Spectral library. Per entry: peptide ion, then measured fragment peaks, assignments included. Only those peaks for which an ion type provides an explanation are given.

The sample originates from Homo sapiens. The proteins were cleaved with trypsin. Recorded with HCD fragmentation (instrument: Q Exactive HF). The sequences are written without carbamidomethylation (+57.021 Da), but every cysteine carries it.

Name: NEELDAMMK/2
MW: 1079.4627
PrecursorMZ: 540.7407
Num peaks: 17
129.102 89 y1-H2O
130.087 61 y1-NH3
147.113 93 y1
216.098 93 a2
226.083 62 b2-H2O
227.068 14 b2-NH3
244.093 60 b2
278.153 99 y2
300.156 44 int LDA
318.112 16 int DAM
409.196 13 y3
429.196 15 int ELDA
480.232 82 y4
595.253 100 y5
708.343 84 y6
819.373 23 y7-H2O
837.391 97 y7
ID confidence: 0.99

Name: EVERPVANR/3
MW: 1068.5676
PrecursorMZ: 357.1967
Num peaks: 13
157.109 10 y1-H2O
158.093 17 y1-NH3
175.120 68 y1
201.123 17 a2
211.108 18 b2-H2O
268.141 12 int ER-H2O
272.136 14 y2-NH3
286.151 41 int ER
289.164 17 y2
360.198 100 y3
459.268 45 y4
496.250 94 b4-H2O
556.321 98 y5
ID confidence: 0.99

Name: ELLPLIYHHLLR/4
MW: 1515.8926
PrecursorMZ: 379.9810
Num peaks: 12
136.076 36 imm. Y
175.120 21 y1
183.150 47 int LP-CO
211.145 16 int LP
215.139 10 a2
243.133 16 b2
301.130 42 int YH
338.206 13 y5++
401.288 53 y3
538.347 100 y4
675.401 20 y5
838.468 20 y6
ID confidence: 0.99

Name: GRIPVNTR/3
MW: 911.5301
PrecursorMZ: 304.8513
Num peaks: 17
158.092 9 y1-NH3
175.119 28 y1
188.104 2 int NT-CO
197.103 31 b2-NH3
214.130 61 b2
216.098 5 int NT
259.140 2 y2-NH3
276.168 9 y2
299.219 30 a3
327.214 100 b3
372.198 6 y3-H2O
373.183 16 y3-NH3
390.209 56 y3
472.252 2 y4-NH3
489.278 5 y4
495.341 4 a5
523.334 2 b5
ID confidence: 0.99

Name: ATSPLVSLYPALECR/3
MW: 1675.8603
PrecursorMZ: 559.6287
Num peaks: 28
136.076 100 imm. Y
141.102 14 int PA-CO
145.097 5 a2
155.081 10 b2-H2O
169.098 16 int PA
173.093 3 b2
173.128 10 int SL-CO
175.119 8 y1
183.149 19 int PL-CO
187.108 14 int VS
201.123 11 int SL
211.144 19 int PL
242.114 3 b3-H2O
280.165 5 int SPL-H2O
282.180 3 int PAL
298.176 12 int SPL
310.211 10 int PLV
318.123 3 y2-NH3
335.150 26 y2
397.245 3 int SPLV
464.191 10 y3
577.279 23 y4
638.352 3 b7-H2O
648.316 38 y5
728.341 5 y6-NH3
745.368 96 y6
908.428 9 y7
1108.546 3 y9
ID confidence: 0.99